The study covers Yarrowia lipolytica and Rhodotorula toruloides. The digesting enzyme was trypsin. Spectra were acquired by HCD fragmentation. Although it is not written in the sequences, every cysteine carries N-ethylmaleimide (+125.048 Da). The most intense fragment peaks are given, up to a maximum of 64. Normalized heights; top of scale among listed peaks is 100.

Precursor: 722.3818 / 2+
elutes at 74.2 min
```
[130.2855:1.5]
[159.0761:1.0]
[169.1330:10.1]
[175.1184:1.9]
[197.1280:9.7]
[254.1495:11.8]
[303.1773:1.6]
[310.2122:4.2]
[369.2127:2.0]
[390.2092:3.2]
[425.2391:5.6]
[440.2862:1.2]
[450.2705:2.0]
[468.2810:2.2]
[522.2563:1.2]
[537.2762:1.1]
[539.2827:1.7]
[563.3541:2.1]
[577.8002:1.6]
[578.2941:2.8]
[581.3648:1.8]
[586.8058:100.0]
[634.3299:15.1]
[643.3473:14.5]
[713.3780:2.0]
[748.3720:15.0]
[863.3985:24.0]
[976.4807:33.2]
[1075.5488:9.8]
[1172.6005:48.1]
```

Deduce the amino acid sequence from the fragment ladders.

The precursor at m/z 722.3818 with charge 2+ has a neutral mass of 1442.749 Da.

y series read C-terminus first; origin at water plus a proton (19.018):
y1 175.1184: +156.1006 = R
y2 303.1773: +128.0589 = Q
y3 390.2092: +87.0319 = S
y4 537.2762: +147.0670 = F
y5 634.3299: +97.0537 = P
y6 748.3720: +114.0421 = N
y7 863.3985: +115.0265 = D
y8 976.4807: +113.0822 = L/I
y9 1075.5488: +99.0681 = V
y10 1172.6005: +97.0517 = P
The gap from the last y ion to the whole peptide (MH+) is 271.16, which corresponds to residues left unassigned

The b series goes from the N-terminus, and its starting value is a proton (1.007):
b2 159.0761: +158.0688 = a mass that would fit A + S, or G + T
b4 369.2127: +210.1366 = a mass that would fit L/I + P
b5 468.2810: +99.0683 = V
b6 581.3648: +113.0838 = L/I

From b 159.0761, y 1172.6005 and the neutral mass: 113.09 = L/I

Reading, N- to C-terminus: <gap 158.0688>LPVLDNPFSQR (unresolved stretches are given as masses). Read L as L or I.

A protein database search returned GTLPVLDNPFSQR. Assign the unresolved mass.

GT weighs 158.069, for the gap of 158.0688.
Whole peptide: calculated 1442.752 Da, measured 1442.749.

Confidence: near certain
Fragment ions: 159.0761 b2, 169.1330 internal PV-CO, 175.1184 y1, 197.1280 internal PV, 254.1495 b3-H2O, 303.1773 y2, 310.2122 internal LPV, 369.2127 b4, 390.2092 y3, 425.2391 internal PVLD, 440.2862 a5, 450.2705 b5-H2O, 468.2810 b5, 537.2762 y4, 539.2827 internal PVLDN, 563.3541 b6-H2O, 577.8002 y10-H2O++, 578.2941 y10-NH3++, 581.3648 b6, 586.8058 y10++, 634.3299 y5, 643.3473 y11++, 713.3780 precursor-H2O++, 748.3720 y6, 863.3985 y7, 976.4807 y8, 1075.5488 y9, 1172.6005 y10